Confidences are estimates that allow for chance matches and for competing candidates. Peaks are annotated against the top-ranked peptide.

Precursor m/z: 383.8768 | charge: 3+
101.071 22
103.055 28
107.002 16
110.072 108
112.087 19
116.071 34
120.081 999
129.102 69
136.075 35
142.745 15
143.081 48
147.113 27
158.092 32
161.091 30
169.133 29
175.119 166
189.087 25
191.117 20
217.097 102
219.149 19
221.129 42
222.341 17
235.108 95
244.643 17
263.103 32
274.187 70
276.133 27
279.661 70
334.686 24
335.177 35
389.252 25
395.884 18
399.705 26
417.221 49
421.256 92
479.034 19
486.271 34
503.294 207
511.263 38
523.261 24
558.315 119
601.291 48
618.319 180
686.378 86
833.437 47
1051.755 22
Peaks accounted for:
  120.081 immonium F
  175.119 y1
  558.315 y4
  110.072 immonium H
  421.256 y3
  686.378 y5
  274.187 y2
  279.661 y4 2+
  417.221 y6 2+
  833.437 y6
  511.263 y8 2+
  335.177 y5-NH3 2+
  158.092 y1-NH3
  161.091 internal-ST-CO
  276.133 internal-FQ
  189.087 internal-ST
  101.071 immonium Q
  112.087 immonium R-NH3
Candidates:
* KSTFQHFVR [firm, 99%]
Mods: none; Mass error: -0.4 ppm; Cleavages seen: 7 of 8; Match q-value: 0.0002; From protein: Albumin 2-like (LOC106570911, A0A1S3M7K5); Residues: 200-208; Protein's organism: Salmo salar; Observed mass: 1148.609 Da; Residues the ladder does not order: S2-T3

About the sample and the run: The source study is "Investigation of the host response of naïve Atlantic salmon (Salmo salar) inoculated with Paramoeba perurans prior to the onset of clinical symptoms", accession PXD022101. The material is from Salmo salar. Experimental condition: material: blood serum. The digesting enzyme was trypsin. Instrument: Q Exactive (fragmentation by HCD).